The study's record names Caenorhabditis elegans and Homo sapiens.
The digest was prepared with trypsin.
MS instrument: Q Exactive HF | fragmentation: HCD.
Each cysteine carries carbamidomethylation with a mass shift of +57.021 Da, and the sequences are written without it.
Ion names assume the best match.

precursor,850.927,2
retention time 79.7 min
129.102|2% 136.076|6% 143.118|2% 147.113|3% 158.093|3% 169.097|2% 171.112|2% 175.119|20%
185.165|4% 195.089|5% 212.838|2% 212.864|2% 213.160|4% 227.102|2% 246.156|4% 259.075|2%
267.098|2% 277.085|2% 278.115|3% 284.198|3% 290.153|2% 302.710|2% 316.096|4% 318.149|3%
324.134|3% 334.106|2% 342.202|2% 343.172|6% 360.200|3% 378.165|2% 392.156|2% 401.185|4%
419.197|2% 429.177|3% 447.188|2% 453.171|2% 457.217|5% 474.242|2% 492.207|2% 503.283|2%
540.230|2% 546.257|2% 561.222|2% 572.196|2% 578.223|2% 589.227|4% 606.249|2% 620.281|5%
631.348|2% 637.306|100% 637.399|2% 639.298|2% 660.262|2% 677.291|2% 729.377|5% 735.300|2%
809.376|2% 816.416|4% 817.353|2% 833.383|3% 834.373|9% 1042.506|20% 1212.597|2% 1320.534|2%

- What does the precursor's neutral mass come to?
  From (m/z − 1.00728) × 2 we get 1699.839 Da.

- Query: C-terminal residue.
  Lysine [K].

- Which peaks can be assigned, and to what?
  m/z 129.102: y1-H2O+
m/z 147.113: y1+
m/z 185.165: a2+
m/z 213.160: b2+
m/z 342.202: b3+
m/z 503.283: y4+
m/z 546.257: b5+
m/z 729.377: y6+
m/z 816.416: y7+
m/z 1042.506: y9+
m/z 1212.597: y11+

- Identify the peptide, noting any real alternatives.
    LVEM(+15.99)GIPESPEVQEK	confident, 99%